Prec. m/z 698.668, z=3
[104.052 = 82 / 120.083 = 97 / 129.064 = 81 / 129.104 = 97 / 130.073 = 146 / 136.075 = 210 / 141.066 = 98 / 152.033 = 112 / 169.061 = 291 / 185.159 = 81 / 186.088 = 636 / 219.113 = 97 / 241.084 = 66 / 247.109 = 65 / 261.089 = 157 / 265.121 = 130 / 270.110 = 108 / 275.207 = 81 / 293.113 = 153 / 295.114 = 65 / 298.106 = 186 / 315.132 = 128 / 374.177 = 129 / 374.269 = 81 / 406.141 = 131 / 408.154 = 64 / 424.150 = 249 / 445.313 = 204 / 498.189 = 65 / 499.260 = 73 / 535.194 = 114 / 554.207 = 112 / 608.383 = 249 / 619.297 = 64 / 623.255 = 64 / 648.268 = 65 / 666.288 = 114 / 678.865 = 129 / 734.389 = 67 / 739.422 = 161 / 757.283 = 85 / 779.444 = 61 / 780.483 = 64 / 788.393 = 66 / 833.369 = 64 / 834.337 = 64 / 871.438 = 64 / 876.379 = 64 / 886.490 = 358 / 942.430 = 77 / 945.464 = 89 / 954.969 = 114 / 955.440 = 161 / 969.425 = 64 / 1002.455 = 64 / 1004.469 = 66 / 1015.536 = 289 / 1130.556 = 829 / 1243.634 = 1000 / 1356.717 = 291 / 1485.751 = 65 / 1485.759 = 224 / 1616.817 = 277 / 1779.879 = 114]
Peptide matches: {"GQEYMELLDEFMYAVKK": 0.99}
Mods: none
Chemical formula: C95H144N20O29S2
Calculated mass: 2092.9850 Da
Intensity explained: 70%
Bond coverage: 14 of 16
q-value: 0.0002
Protein: Malic enzyme (E6C27_scaffold82G003800, A0A5A7VH34)
Position in protein: 254-270
Species: Cucumis melo
Neutral mass: 2092.982 Da
Fragment annotation:
[104.052 = 82 "imm M" / 120.083 = 97 "imm F" / 129.064 = 81 "n/a" / 129.104 = 97 "y1-H2O" / 130.073 = 146 "n/a" / 136.075 = 210 "imm Y" / 141.066 = 98 "n/a" / 152.033 = 112 "n/a" / 169.061 = 291 "b2-NH3" / 185.159 = 81 "n/a" / 186.088 = 636 "b2" / 219.113 = 97 "n/a" / 241.084 = 66 "n/a" / 247.109 = 65 "n/a" / 261.089 = 157 "int ME" / 265.121 = 130 "int EY-CO" / 270.110 = 108 "n/a" / 275.207 = 81 "y2" / 293.113 = 153 "int EY" / 295.114 = 65 "int YM" / 298.106 = 186 "b3-NH3" / 315.132 = 128 "b3" / 374.177 = 129 "int MEL" / 374.269 = 81 "y3" / 406.141 = 131 "n/a" / 408.154 = 64 "n/a" / 424.150 = 249 "n/a" / 445.313 = 204 "y4" / 498.189 = 65 "n/a" / 499.260 = 73 "y8-H2O++" / 535.194 = 114 "n/a" / 554.207 = 112 "n/a" / 608.383 = 249 "y5" / 619.297 = 64 "n/a" / 623.255 = 64 "n/a" / 648.268 = 65 "n/a" / 666.288 = 114 "n/a" / 678.865 = 129 "y11++" / 734.389 = 67 "y12-H2O++" / 739.422 = 161 "y6" / 757.283 = 85 "n/a" / 779.444 = 61 "n/a" / 780.483 = 64 "n/a" / 788.393 = 66 "n/a" / 833.369 = 64 "n/a" / 834.337 = 64 "b7-NH3" / 871.438 = 64 "n/a" / 876.379 = 64 "n/a" / 886.490 = 358 "y7" / 942.430 = 77 "n/a" / 945.464 = 89 "n/a" / 954.969 = 114 "y15++" / 955.440 = 161 "n/a" / 969.425 = 64 "n/a" / 1002.455 = 64 "n/a" / 1004.469 = 66 "n/a" / 1015.536 = 289 "y8" / 1130.556 = 829 "y9" / 1243.634 = 1000 "y10" / 1356.717 = 291 "y11" / 1485.751 = 65 "n/a" / 1485.759 = 224 "y12" / 1616.817 = 277 "y13" / 1779.879 = 114 "y14"]

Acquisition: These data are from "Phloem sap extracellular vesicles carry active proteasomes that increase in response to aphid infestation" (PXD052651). The sample was taken from Cucumis melo var. momordica. Conditions of this sample: material: phloem sap extracellular vesicles. Peptides were produced with trypsin as the protease. Run on TripleTOF 5600.